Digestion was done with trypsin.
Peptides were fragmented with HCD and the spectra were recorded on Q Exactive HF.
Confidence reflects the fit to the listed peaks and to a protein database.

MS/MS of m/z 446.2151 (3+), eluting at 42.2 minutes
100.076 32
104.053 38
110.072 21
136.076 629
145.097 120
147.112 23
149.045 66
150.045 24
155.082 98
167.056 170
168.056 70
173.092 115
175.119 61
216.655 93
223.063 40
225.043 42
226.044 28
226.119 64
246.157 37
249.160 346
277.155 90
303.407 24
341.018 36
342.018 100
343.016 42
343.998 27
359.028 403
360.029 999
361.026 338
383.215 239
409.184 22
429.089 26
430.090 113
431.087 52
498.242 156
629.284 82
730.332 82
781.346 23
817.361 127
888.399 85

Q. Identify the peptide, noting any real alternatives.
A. YLATASTMDHAR
How sure: confident

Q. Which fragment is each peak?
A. immonium Y at 136.076, a2+ at 249.160, y3+ at 383.215, y4+ at 498.242, y7+ at 817.361, b2+ at 277.155, y8+ at 888.399, y6+ at 730.332, y5+ at 629.284, y1+ at 175.119, immonium M at 104.053, y2+ at 246.157, y7++ at 409.184, immonium H at 110.072

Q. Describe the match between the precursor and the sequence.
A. Calculated m/z: 446.2153; error: -0.5 ppm.